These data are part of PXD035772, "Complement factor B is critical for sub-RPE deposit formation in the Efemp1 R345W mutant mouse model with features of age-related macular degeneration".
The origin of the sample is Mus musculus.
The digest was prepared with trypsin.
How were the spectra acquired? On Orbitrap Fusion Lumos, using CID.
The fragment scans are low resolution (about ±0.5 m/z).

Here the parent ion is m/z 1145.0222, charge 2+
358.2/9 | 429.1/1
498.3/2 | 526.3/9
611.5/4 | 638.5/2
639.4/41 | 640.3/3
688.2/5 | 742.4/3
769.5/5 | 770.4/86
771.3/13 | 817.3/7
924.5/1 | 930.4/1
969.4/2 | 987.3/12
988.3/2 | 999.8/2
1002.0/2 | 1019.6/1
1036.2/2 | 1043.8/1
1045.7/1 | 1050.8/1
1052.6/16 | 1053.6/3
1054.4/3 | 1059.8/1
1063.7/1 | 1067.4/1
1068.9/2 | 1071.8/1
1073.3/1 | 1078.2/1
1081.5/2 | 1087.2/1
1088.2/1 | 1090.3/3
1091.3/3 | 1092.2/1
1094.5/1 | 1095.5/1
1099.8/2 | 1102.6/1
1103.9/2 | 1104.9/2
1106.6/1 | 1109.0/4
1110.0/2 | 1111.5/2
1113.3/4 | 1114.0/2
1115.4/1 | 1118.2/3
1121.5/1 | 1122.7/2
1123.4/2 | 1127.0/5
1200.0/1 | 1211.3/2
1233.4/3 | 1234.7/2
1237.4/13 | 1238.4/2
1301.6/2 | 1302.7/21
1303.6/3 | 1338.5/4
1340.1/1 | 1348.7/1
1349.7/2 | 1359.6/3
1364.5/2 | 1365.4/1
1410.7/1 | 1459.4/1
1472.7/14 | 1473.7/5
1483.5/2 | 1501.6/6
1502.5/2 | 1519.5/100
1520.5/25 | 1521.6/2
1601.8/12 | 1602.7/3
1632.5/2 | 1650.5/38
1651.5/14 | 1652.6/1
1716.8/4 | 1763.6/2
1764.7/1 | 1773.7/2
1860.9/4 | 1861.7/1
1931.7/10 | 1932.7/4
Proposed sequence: [+229.1629]-QPAIMPGQSYGLEDGSC[+57.0215]SY
Match probability: 0.99
Mods: a TMT 6/10/11-plex tag on the N-terminus and carbamidomethylation on C17; Precursor error: +0.3 ppm; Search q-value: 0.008; Precursor neutral mass: 2288.030 Da; Specificity: one end was not made by the enzyme
Peak annotations:
358.2	b1
429.1	y3
498.3	a3
526.3	b3
611.5	a4
639.4	b4
640.3	b4 isotope
688.2	y6
742.4	a5
770.4	b5
771.3	b5 isotope
817.3	y7
969.4	y9-18
987.3	y9
988.3	y9 isotope
1052.6	b8
1053.6	b8 isotope
1111.5	a9
1237.4	y11
1238.4	y11 isotope
1302.7	b10
1303.6	b10 isotope
1359.6	b11
1472.7	b12
1473.7	b12 isotope
1501.6	y14-18
1519.5	y14
1520.5	y14 isotope
1601.8	b13
1602.7	b13 isotope
1650.5	y15
1651.5	y15 isotope
1716.8	b14
1763.6	y16
1764.7	y16 isotope
1860.9	b16
1861.7	b16 isotope
1931.7	y18
1932.7	y18 isotope